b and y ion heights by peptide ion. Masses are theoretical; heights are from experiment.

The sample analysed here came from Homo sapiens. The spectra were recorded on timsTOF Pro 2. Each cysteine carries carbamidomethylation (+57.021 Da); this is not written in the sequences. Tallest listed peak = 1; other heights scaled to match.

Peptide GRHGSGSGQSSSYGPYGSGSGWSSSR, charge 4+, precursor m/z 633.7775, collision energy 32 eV
[349.183,0.398] = y3, [408.210,0.580] = b4, [412.692,0.455] = b9(2+), [436.215,0.307] = y4, [456.208,0.460] = b10(2+)
[543.240,0.750] = b12(2+), [552.264,0.443] = b6, [565.747,0.420] = y11(2+), [614.273,0.489] = y12(2+), [622.294,0.261] = y5
[624.771,0.301] = b13(2+), [639.296,0.131] = b7, [642.784,0.375] = y13(2+), [653.282,1.000] = b14(2+), [679.316,0.364] = y6
[696.317,0.250] = b8, [701.808,0.398] = b15(2+), [766.348,0.608] = y7, [783.340,0.131] = b16(2+), [811.851,0.386] = b17(2+)
[823.369,0.358] = y8, [824.376,0.551] = b9, [855.367,0.477] = b18(2+), [883.878,0.244] = b19(2+), [910.401,0.182] = y9
[911.408,0.307] = b10, [927.393,0.545] = b20(2+), [947.404,0.244] = y19(2+), [955.904,0.477] = b21(2+), [967.423,0.392] = y10
[1130.486,0.364] = y11, [1227.539,0.278] = y12, [1248.535,0.244] = b13, [1305.557,0.136] = b14

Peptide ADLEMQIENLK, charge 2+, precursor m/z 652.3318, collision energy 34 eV
[300.155,0.369] = b3, [374.240,0.211] = y3, [429.198,0.206] = b4, [503.282,0.581] = y4, [560.238,0.294] = b5
[616.366,0.503] = y5, [688.297,0.211] = b6, [744.425,1.000] = y6, [801.381,0.061] = b7, [875.466,0.803] = y7
[930.424,0.067] = b8, [1004.508,0.875] = y8, [1044.467,0.028] = b9, [1117.592,0.153] = y9, [1157.551,0.064] = b10
[1232.619,0.186] = y10

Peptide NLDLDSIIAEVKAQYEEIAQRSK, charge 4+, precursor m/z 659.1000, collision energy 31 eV
[343.161,0.667] = b3, [518.305,0.396] = y4, [589.342,0.500] = y5, [626.320,0.458] = y10(2+), [658.304,0.438] = b6
[702.426,0.583] = y6, [725.886,0.438] = y12(2+), [771.388,0.396] = b7, [775.420,0.424] = y13(2+), [831.468,0.243] = y7
[837.441,0.382] = b15(2+), [839.942,0.431] = y14(2+), [875.460,0.493] = y15(2+), [932.002,1.000] = y16(2+), [960.511,0.292] = y8
[988.544,0.688] = y17(2+), [1032.060,0.514] = y18(2+), [1089.574,0.424] = y19(2+), [1244.140,0.542] = b22(2+), [1251.633,0.514] = y10
[1322.670,0.264] = y11

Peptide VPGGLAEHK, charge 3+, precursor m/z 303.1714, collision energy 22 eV
[284.172,0.915] = y2, [299.171,0.744] = y5(2+), [311.171,0.598] = b4, [404.719,1.000] = y8(2+), [413.214,0.792] = y3
[484.251,0.659] = y4, [597.336,0.122] = y5, [654.357,0.988] = y6, [711.378,0.768] = y7

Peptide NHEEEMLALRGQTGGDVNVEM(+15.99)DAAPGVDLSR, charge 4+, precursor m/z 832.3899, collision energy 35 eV
[372.206,0.396] = y7(2+), [381.152,0.118] = b3, [407.725,0.218] = y8(2+), [490.262,0.252] = y4, [510.194,0.203] = b4
[574.274,0.477] = y11(2+), [612.296,0.280] = b10(2+), [638.796,0.165] = y12(2+), [639.237,0.184] = b5, [646.352,0.100] = y6
[704.836,0.287] = b12(2+), [743.405,1.000] = y7, [755.359,0.215] = b13(2+), [770.277,0.087] = b6, [812.381,0.252] = b15(2+)
[814.442,0.212] = y8, [869.894,0.184] = b16(2+), [883.361,0.199] = b7, [885.479,0.187] = y9, [919.429,0.324] = b17(2+)
[954.399,0.156] = b8, [959.944,0.464] = y19(2+), [976.450,0.698] = b18(2+), [1000.506,0.072] = y10, [1025.984,0.361] = b19(2+)
[1090.505,0.190] = b20(2+), [1147.541,0.146] = y11, [1221.537,0.343] = b22(2+), [1257.055,0.131] = b23(2+), [1276.584,0.112] = y12
[1292.574,0.237] = b24(2+), [1473.700,0.184] = y28(2+), [1509.711,0.106] = b13

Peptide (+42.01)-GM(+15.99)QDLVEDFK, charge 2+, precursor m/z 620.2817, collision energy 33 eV
[247.075,0.373] = b2, [294.181,0.587] = y2, [409.208,0.356] = y3, [490.160,0.452] = b4, [538.251,0.548] = y4
[603.244,0.254] = b5, [637.319,0.808] = y5, [702.313,0.141] = b6, [750.403,0.565] = y6, [831.355,0.396] = b7
[865.430,1.000] = y7, [993.489,0.333] = y8

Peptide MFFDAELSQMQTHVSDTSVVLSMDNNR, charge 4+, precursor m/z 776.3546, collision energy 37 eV
[368.656,0.265] = y6(2+), [403.205,0.160] = y3, [425.198,0.239] = y7(2+), [426.185,0.152] = b3, [518.232,0.247] = y4
[541.212,0.150] = b4, [612.249,0.173] = b5, [649.272,0.318] = y5, [736.304,1.000] = y6, [741.291,0.302] = b6
[768.870,0.089] = y14(2+), [849.388,0.512] = y7, [854.375,0.215] = b7, [887.923,0.157] = y16(2+), [934.403,0.034] = b16(2+)
[941.407,0.155] = b8, [948.457,0.365] = y8, [984.927,0.186] = b17(2+), [1017.473,0.071] = y18(2+), [1028.443,0.026] = b18(2+)
[1047.525,0.115] = y9, [1069.466,0.108] = b9, [1125.018,0.026] = y20(2+), [1200.506,0.131] = b10

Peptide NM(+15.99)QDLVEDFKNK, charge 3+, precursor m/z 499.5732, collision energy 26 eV
[261.156,1.000] = y2, [496.774,0.900] = y8(2+), [505.171,0.890] = b4, [536.319,0.520] = y4, [554.288,0.390] = y9(2+)
[618.255,0.960] = b5, [618.317,0.400] = y10(2+), [651.346,0.890] = y5, [717.324,0.500] = b6, [780.389,0.900] = y6
[879.457,0.570] = y7, [992.541,0.790] = y8

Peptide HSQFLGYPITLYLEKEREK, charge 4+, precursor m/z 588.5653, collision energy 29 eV
[335.669,0.483] = b6(2+), [432.257,0.355] = y3, [500.225,0.448] = b4, [613.309,0.140] = b5, [654.862,0.285] = y10(2+)
[670.331,0.413] = b6, [689.394,0.250] = y5, [759.930,1.000] = y12(2+), [818.437,0.267] = y6, [833.394,0.163] = b7
[841.462,0.297] = y13(2+), [869.972,0.616] = y14(2+), [931.521,0.326] = y7, [1094.584,0.058] = y8, [1308.716,0.233] = y10
[1421.800,0.372] = y11

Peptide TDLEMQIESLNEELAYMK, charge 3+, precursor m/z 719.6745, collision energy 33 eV
[278.153,0.942] = y2, [441.217,0.414] = y3, [459.209,0.702] = b4, [512.254,0.683] = y4, [590.249,0.827] = b5
[625.338,0.741] = y5, [718.308,0.548] = b6, [754.380,0.288] = y6, [784.387,0.490] = y13(2+), [831.392,0.269] = b7
[883.423,0.914] = y7, [960.434,0.519] = b8, [997.466,1.000] = y8, [1197.582,0.288] = y10, [1326.625,0.471] = y11

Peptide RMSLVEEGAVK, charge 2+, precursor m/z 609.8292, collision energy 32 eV
[246.181,0.415] = y2, [317.218,1.000] = y3, [374.240,0.197] = y4, [488.265,0.653] = b4, [503.282,0.592] = y5
[587.333,0.775] = b5, [632.325,0.190] = y6, [716.376,0.993] = b6, [845.419,0.571] = b7, [902.440,0.326] = b8
[973.477,0.340] = b9, [1062.550,0.204] = y10, [1072.546,0.735] = b10

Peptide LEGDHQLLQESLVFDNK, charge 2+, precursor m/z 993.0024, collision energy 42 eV
[376.183,0.876] = y3, [523.251,0.815] = y4, [622.320,0.457] = y5, [680.300,0.568] = b6, [735.404,0.642] = y6
[793.384,0.617] = b7, [822.436,0.457] = y7, [906.468,0.827] = b8, [1034.526,0.704] = b9, [1079.537,0.580] = y9
[1163.569,1.000] = b10, [1192.621,0.148] = y10, [1363.685,0.580] = b12, [1462.754,0.148] = b13

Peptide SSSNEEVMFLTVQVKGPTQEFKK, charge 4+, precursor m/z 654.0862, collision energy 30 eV
[275.208,0.263] = y2, [422.276,0.280] = y3, [505.189,0.138] = b5, [551.319,0.211] = y4, [581.335,0.267] = y10(2+)
[634.231,0.103] = b6, [645.364,0.646] = y11(2+), [679.377,0.164] = y5, [694.898,0.280] = y12(2+), [733.300,0.047] = b7
[745.422,0.612] = y13(2+), [801.964,0.220] = y14(2+), [864.340,0.366] = b8, [875.499,1.000] = y15(2+), [877.478,0.250] = y7
[934.499,0.401] = y8, [941.019,0.211] = y16(2+), [990.553,0.241] = y17(2+), [1011.409,0.047] = b9, [1055.074,0.151] = y18(2+)
[1062.594,0.228] = y9, [1161.663,0.185] = y10, [1289.721,0.228] = y11, [1388.790,0.043] = y12